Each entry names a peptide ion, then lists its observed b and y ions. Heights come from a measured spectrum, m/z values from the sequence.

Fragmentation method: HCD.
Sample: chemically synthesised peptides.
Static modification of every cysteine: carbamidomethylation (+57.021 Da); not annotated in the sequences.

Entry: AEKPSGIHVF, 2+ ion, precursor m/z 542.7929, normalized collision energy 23
166.0863 3 y1
201.0870 8 b2
265.1547 14 y2
329.1819 9 b3
402.2136 10 y3
410.7192 57 b8^2
426.2347 1 b4
442.7531 49 y8^2
460.2534 100 b9^2
507.2744 5 y9^2
572.3191 2 y5
659.3511 3 y6
683.3723 7 b7
756.4039 74 y7
820.4312 13 b8
884.4988 6 y8

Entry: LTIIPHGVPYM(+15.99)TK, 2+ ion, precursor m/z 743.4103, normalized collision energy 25
147.1128 1 y1
215.1390 8 b2
248.1605 3 y2
328.2231 24 b3
395.1959 2 y3
441.3072 16 b4
474.7340 7 y8^2
523.2604 57 y9^2
579.8024 14 y10^2
636.3445 9 y11^2
655.3120 22 y5
675.4188 3 b6
686.8683 5 y12^2
732.4403 2 b7
754.3804 2 y6
811.4019 11 y7
831.5087 12 b8
948.4608 6 y8
1045.5135 100 y9
1091.6248 1 b10
1158.5975 4 y10
1238.6602 2 b11
1271.6816 3 y11

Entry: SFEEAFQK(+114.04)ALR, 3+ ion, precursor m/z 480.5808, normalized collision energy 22
175.1190 6 y1
235.1077 34 b2
288.2030 5 y2
301.1927 5 y4^2
359.2401 11 y3
364.1503 4 b3
365.2219 5 y5^2
438.7561 10 y6^2
474.2747 11 y7^2
493.1929 2 b4
538.7960 15 y8^2
541.2511 2 b8^2
564.2300 5 b5
601.3780 13 y4
603.3173 100 y9^2
676.8515 9 y10^2
711.2985 2 b6
729.4366 7 y5
839.3570 1 b7
876.5050 4 y6
947.5421 3 y7

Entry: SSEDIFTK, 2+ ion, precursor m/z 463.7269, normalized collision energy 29
147.1128 12 y1
175.0713 36 b2
248.1605 35 y2
395.2289 42 y3
419.1409 8 b4
420.2109 5 y7^2
508.3130 26 y4
623.3399 67 y5
752.3825 100 y6
839.4146 37 y7

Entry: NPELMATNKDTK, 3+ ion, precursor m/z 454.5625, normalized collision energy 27
147.1128 17 y1
212.1030 8 b2
248.1605 100 y2
341.1456 7 b3
353.6901 10 y6^2
363.1874 6 y3
389.2087 30 y7^2
454.7289 46 y8^2
491.2824 5 y4
511.2710 15 y9^2
557.7635 8 b10^2
575.7922 15 y10^2
585.2701 2 b5
605.3253 11 y5
624.3187 31 y11^2
706.3730 12 y6
757.3549 2 b7
777.4101 12 y7
908.4506 9 y8
1021.5347 3 y9
1150.5773 2 y10

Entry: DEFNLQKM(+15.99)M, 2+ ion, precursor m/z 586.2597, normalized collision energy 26
150.0583 28 y1
245.0768 100 b2
297.0937 34 y2
333.6693 2 y5^2
390.6908 2 y6^2
392.1452 22 b3
425.1887 58 y3
438.2165 12 b7^2
464.2250 34 y7^2
506.1881 30 b4
511.7342 15 b8^2
553.2473 54 y4
619.2722 36 b5
666.3314 51 y5
747.3308 17 b6
780.3743 66 y6
875.4258 19 b7
927.4427 47 y7
1022.4612 19 b8

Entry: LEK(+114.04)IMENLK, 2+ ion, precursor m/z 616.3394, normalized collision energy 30
147.1128 29 y1
243.1339 36 b2
260.1969 11 y2
374.2398 23 y3
485.2718 63 b3
486.7446 2 b7^2
495.2761 70 y7^2
503.2824 32 y4
559.7974 33 y8^2
634.3229 98 y5
729.3964 6 b5
747.4069 100 y6
858.4390 6 b6
972.4819 9 b7
989.5448 78 y7
1085.5659 6 b8
1118.5874 19 y8

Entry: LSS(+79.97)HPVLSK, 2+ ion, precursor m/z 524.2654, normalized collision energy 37
147.1128 39 y1
201.1234 7 b2
234.1448 52 y2
340.7081 10 y6^2
347.2289 26 y3
424.2073 3 y7^2
446.2973 6 y4
505.1806 4 b4
543.3501 100 y5
680.4090 8 y6
701.3018 6 b6

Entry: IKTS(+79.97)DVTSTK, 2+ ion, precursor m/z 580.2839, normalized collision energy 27
147.1128 17 y1
242.1863 67 b2
248.1605 13 y2
335.1925 18 y3
343.2340 10 b3
436.2402 20 y4
510.2323 3 b4
523.7419 100 y9^2
535.3086 18 y5
625.2593 11 b5
650.3356 15 y6
724.3277 5 b6
817.3339 13 y7
825.3754 5 b7
912.4074 4 b8
918.3816 67 y8
1013.4551 4 b9
1046.4766 6 y9

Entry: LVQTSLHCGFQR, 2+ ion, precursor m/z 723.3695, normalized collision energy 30
175.1190 18 y1
213.1598 35 b2
341.2183 24 b3
402.6821 12 y6^2
502.7402 18 y8^2
507.2674 24 y4
553.2640 24 y9^2
617.2933 82 y10^2
666.8275 53 y11^2
667.2980 71 y5
779.4410 12 b7
804.3570 100 y6
917.4410 41 y7
1004.4731 65 y8
1105.5208 82 y9
1233.5793 47 y10

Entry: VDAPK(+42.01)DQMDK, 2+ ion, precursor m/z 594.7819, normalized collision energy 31
147.1128 6 y1
215.1026 50 b2
262.1397 6 y2
286.1397 8 b3
383.1925 8 b4
393.1802 3 y3
452.2157 100 y7^2
487.7342 28 y8^2
521.2388 7 y4
636.2657 17 y5
806.3713 16 y6
903.4241 63 y7
974.4612 21 y8
1089.4882 13 y9